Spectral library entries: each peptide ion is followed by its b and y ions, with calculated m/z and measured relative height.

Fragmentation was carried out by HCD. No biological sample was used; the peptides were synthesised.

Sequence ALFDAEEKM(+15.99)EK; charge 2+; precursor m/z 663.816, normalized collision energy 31
<pre>
(1255.588 14) (y10)
(1180.519 4) (b10)
(1142.503 100) (y9)
(995.435 33) (y8)
(904.441 11) (b8)
(880.408 71) (y7)
(809.371 40) (y6)
(680.328 21) (y5)
(647.304 3) (b6)
(628.297 17) (y10^2+)
(571.755 65) (y9^2+)
(551.286 9) (y4)
(526.242 3) (b9^2+)
(518.261 3) (b5)
(498.221 17) (y8^2+)
(447.224 9) (b4)
(440.708 12) (y7^2+)
(423.191 9) (y3)
(332.197 19) (b3)
(276.155 15) (y2)
(185.128 47) (b2)
(147.113 22) (y1)
</pre>

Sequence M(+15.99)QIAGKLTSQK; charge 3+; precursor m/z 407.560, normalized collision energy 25
<pre>
(832.489 6) (y8)
(761.452 6) (y7)
(645.339 5) (b6)
(576.335 29) (y5)
(537.319 10) (y10^2+)
(517.244 3) (b5)
(473.290 70) (y9^2+)
(463.251 44) (y4)
(460.222 5) (b4)
(430.239 2) (b8^2+)
(416.748 100) (y8^2+)
(389.185 14) (b3)
(381.229 25) (y7^2+)
(379.715 3) (b7^2+)
(362.203 21) (y3)
(352.719 3) (y6^2+)
(323.173 5) (b6^2+)
(288.671 10) (y5^2+)
(276.101 24) (b2)
(275.171 3) (y2)
(232.129 2) (y4^2+)
(147.113 10) (y1)
</pre>

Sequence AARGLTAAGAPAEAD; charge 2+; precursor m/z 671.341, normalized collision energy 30
<pre>
(1137.601 10) (b13)
(1008.559 10) (b12)
(840.469 100) (b10)
(769.432 10) (b9)
(712.410 12) (b8)
(641.373 4) (b7)
(573.251 3) (y6)
(569.304 5) (b13^2+)
(504.783 4) (b12^2+)
(502.214 38) (y5)
(469.264 10) (b11^2+)
(420.738 6) (b10^2+)
(385.219 5) (b9^2+)
(334.124 4) (y3)
(205.082 9) (y2)
(134.045 7) (y1)
</pre>

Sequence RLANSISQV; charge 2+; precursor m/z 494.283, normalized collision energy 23
<pre>
(870.479 30) (b8)
(742.421 39) (b7)
(655.389 100) (b6)
(542.305 32) (b5)
(455.272 4) (b4)
(435.743 5) (b8^2+)
(371.714 18) (b7^2+)
(341.230 2) (b3)
(333.177 22) (y3)
(328.198 23) (b6^2+)
(271.656 4) (b5^2+)
(246.145 15) (y2)
(118.086 9) (y1)
</pre>

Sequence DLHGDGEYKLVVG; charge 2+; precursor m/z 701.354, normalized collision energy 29
<pre>
(1227.600 7) (b11)
(1128.532 7) (b10)
(1036.531 14) (y10)
(1015.448 33) (b9)
(887.353 39) (b8)
(724.290 25) (b7)
(663.838 42) (b12^2+)
(643.841 11) (y12^2+)
(614.304 100) (b11^2+)
(587.299 38) (y11^2+)
(564.770 83) (b10^2+)
(538.226 11) (b5)
(515.355 4) (y5)
(508.228 16) (b9^2+)
(423.199 10) (b4)
(366.177 46) (b3)
(274.176 6) (y3)
(229.118 9) (b2)
(175.108 25) (y2)
</pre>